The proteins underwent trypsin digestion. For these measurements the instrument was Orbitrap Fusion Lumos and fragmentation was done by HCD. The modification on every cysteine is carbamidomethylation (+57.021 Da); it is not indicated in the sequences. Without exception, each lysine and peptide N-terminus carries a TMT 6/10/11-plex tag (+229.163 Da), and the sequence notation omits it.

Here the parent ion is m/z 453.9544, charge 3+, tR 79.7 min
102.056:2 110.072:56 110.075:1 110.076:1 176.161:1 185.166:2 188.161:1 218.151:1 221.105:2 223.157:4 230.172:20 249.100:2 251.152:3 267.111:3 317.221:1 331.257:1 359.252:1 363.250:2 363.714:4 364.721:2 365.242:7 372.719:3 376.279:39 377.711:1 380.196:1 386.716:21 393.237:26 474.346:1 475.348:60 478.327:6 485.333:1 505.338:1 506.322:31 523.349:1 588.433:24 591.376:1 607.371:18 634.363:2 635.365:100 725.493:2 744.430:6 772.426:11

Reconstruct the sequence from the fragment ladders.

The precursor ion at m/z 453.9544 carries charge 3+, so its neutral mass is 1358.841 Da.

Start at 19.018 (water plus a proton) and follow the y series from the C-terminus:
y1 376.279: +357.261 = K(+229.16)
y2 475.348: +99.069 = V
y3 588.433: +113.085 = L/I
y4 725.493: +137.060 = H
MH+ - last y ion: 634.36 = an unread stretch

The b series goes from the N-terminus, and its starting value is a proton (1.007):
b1 393.237: +392.230 = Y with the terminal +229.16
b2 506.322: +113.085 = L/I
b3 635.365: +129.043 = E
b4 772.426: +137.061 = H
From the last b ion up to MH+ less water: 569.41 = an unread stretch

Sequence matched: YLEHLVK (theoretical mass 1358.833 Da). Caveat: nothing in these steps tells L from I.

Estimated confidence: near certain
Peak labels:
102.056: E immonium
110.072: H immonium
223.157: HL-CO internal
230.172: cleaved tag
249.100: EH-H2O internal
251.152: HL internal
267.111: EH internal
359.252: y1-NH3
363.250: y4 2+
365.242: a1
376.279: y1
377.711: b4-H2O 2+
380.196: LEH internal
386.716: b4 2+
393.237: b1
475.348: y2
478.327: a2
506.322: b2
588.433: y3
607.371: a3
635.365: b3
725.493: y4
744.430: a4
772.426: b4